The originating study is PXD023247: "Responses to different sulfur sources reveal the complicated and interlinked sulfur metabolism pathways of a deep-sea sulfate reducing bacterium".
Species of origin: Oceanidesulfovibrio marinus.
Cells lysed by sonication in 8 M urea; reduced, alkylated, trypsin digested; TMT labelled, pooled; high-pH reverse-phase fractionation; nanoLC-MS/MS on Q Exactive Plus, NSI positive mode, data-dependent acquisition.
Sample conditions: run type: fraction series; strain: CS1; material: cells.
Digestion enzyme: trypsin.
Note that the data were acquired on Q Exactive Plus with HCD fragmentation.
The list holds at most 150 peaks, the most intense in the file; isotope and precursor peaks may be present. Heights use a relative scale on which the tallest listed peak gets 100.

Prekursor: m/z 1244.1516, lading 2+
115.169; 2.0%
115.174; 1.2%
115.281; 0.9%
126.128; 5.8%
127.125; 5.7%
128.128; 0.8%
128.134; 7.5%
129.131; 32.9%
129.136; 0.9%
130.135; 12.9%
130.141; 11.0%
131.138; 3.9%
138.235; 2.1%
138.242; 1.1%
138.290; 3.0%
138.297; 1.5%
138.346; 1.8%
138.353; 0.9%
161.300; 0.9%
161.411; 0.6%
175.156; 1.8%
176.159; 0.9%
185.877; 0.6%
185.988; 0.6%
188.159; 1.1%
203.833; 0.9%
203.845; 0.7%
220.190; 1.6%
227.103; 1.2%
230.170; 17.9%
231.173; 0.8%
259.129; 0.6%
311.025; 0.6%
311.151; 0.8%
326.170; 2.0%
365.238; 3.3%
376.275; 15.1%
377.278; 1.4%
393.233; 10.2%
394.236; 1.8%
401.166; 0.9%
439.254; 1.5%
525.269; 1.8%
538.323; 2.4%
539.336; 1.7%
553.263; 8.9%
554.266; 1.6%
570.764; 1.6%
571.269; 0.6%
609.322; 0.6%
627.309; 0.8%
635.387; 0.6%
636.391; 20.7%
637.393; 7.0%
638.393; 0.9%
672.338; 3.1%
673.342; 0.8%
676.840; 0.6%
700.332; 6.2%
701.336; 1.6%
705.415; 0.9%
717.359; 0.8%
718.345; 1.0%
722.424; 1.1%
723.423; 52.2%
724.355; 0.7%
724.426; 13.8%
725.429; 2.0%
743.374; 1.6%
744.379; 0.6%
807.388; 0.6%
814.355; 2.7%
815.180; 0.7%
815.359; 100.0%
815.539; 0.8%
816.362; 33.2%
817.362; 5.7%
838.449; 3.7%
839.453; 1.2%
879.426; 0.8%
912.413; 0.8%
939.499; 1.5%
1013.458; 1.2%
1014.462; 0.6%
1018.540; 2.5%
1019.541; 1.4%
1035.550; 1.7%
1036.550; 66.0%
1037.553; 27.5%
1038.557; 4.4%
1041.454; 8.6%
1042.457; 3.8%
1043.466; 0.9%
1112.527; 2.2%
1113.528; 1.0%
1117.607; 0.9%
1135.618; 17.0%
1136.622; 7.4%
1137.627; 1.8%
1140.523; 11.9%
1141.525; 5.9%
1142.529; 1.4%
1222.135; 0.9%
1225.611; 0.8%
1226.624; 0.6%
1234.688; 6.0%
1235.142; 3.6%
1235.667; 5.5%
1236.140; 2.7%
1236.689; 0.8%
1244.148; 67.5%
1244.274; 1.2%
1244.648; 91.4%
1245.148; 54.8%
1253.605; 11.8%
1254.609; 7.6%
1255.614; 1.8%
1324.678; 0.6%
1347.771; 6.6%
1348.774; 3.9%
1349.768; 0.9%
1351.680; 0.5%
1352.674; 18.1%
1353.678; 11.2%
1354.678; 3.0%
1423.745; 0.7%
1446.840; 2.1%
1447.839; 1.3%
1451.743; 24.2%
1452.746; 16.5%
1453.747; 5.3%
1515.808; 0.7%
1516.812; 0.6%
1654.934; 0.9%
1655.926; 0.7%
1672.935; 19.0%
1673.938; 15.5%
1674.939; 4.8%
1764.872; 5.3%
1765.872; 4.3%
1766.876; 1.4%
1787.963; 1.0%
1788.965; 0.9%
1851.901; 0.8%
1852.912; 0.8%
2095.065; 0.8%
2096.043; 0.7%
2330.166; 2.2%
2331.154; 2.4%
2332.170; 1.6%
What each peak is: b4 815.36, precursor^2 isotope 1244.65, precursor^2 1244.15, y7 1036.55, precursor^2 2nd isotope 1245.15, y4 723.42, b4 isotope 816.36, reporter ion 129.13, y7 isotope 1037.55, b10 1451.74, y3 636.39, y13 1672.94, b9 1352.67, cleaved tag 230.17, y8 1135.62, b10 isotope 1452.75, y13 isotope 1673.94, y1 376.28, y4 isotope 724.43, reporter ion 130.14, b7 1140.52, b8 1253.61, b9 isotope 1353.68, reporter ion 130.14, b1 393.23, b2 553.26, b6 1041.45, b8 isotope 1254.61, reporter ion 128.13, y8 isotope 1136.62, internal PEVLVV 637.39, y10 1347.77, b3 700.33, y9 1234.69, b7 isotope 1141.53, reporter ion 126.13, reporter ion 127.13, b4 2nd isotope 817.36, b10 2nd isotope 1453.75, b13 1764.87, y13 2nd isotope 1674.94, y7 2nd isotope 1038.56, b13 isotope 1765.87, reporter ion 131.14, y10 isotope 1348.77, b6 isotope 1042.46, y5 838.45, precursor-H2O^2 1235.14, a1 365.24, a3 672.34, b9 2nd isotope 1354.68, y7-H2O 1018.54, internal PEVLV 538.32, a7 1112.53, y11 1446.84, internal PEV 326.17, y4 2nd isotope 725.43, a2 525.27, b8 2nd isotope 1255.61, b1 isotope 394.24, y8 2nd isotope 1137.63, y2 539.34, b3 isotope 701.34, b2 isotope 554.27, internal PEVL 439.25, y6 939.50, y1 isotope 377.28, b7 2nd isotope 1142.53, b13 2nd isotope 1766.88, y7-H2O isotope 1019.54, y11 isotope 1447.84, internal PE 227.10, y5 isotope 839.45, a6 1013.46, a7 isotope 1113.53, y14 1787.96, y10 2nd isotope 1349.77, b6 2nd isotope 1043.47, y8-H2O 1117.61, reporter ion 129.14, internal PEVLVV isotope 638.39, y4-H2O 705.42, internal PTDS 401.17, y13-H2O 1654.93, y14 isotope 1788.97, b14 isotope 1852.91, y16 2095.07, b14 1851.90, reporter ion 128.13, a3 isotope 673.34, a8 1225.61, b5 912.41, cleaved tag isotope 231.17, a10 1423.75, y13-H2O isotope 1655.93, a9 1324.68, a6 isotope 1014.46, a8 isotope 1226.62
Shortlist:
* (+229.16)-YC(+57.02)FDPEVLVVPTDSPYK(+229.16) [very strong]
Mods: a TMT 6/10/11-plex tag on the N-terminus, carbamidomethylation on C2 and a TMT 6/10/11-plex tag on K17; Chemical formula: C110[13C]8H177N21[15N]2O33S; Mass error: +3.1 ppm; Intensity explained: 94%; Bonds covered: 16 of 16; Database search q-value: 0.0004; Protein match: Tripartite tricarboxylate transporter substrate binding protein (DQK91_02585, A0A6P1ZQS4); Position in protein: 120-136; Measured neutral mass: 2486.289 Da; Order taken from the database: none